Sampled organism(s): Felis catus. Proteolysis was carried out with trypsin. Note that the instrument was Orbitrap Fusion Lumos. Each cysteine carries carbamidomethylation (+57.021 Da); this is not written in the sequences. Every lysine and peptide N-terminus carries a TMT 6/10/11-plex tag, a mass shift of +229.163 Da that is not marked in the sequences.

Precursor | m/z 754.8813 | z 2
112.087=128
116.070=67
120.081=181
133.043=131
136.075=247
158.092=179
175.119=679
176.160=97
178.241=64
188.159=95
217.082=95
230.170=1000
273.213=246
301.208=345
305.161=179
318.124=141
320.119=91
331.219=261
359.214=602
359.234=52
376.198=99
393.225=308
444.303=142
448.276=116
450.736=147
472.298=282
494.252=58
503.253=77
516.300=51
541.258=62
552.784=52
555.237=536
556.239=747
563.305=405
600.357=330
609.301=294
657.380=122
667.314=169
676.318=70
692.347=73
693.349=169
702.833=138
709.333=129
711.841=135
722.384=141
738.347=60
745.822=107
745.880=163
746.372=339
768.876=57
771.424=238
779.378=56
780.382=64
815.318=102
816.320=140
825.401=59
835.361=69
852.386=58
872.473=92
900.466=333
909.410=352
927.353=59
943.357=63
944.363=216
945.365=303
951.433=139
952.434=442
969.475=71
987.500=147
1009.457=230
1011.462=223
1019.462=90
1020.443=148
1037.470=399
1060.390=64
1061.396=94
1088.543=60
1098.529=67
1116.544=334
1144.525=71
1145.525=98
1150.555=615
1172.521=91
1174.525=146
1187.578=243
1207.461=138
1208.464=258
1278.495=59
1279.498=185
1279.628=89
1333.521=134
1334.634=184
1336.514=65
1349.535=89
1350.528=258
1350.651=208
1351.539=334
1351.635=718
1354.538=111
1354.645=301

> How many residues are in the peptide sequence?
It has 11 residues.

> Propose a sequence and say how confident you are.
EIQGNESEAFR
Probability: 99%

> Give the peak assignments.
y(1) +R at 175.119, y(3) +AF at 393.225, y(5) +SE at 609.301, y(6) +E at 738.347, y(7) +N at 852.386, y(8) +G at 909.410, y(9) +Q at 1037.470, y(10) +I at 1150.555, b(1) +E at 359.214, b(2) +I at 472.298, b(3) +Q at 600.357, b(4) +G at 657.380, b(5) +N at 771.424, b(6) +E at 900.466, b(7) +S at 987.500, b(8) +E at 1116.544, b(9) +A at 1187.578, y(1)-NH3 at 158.092, y(2)-NH3 at 305.161, y(3)-NH3 at 376.198, y(7)-NH3 at 835.361, y(9)-H2O at 1019.462, y(9)-NH3 at 1020.443, b(8)-H2O at 1098.529, a(1) at 331.219, a(2) at 444.303, a(6) at 872.473, a(8) at 1088.543, parent-H2O 2+ at 745.880, parent-NH3 2+ at 746.372, imm R-NH3 at 112.087, imm F at 120.081, cleaved tag at 230.170
Apparently also in the isolation window: AFDESGDGYCR [z=2] - b(2) at 448.276, y(4) at 555.237, b(3) at 563.305, b(4) at 692.347, b(5) at 779.378, y(8) at 943.357, b(7) at 951.433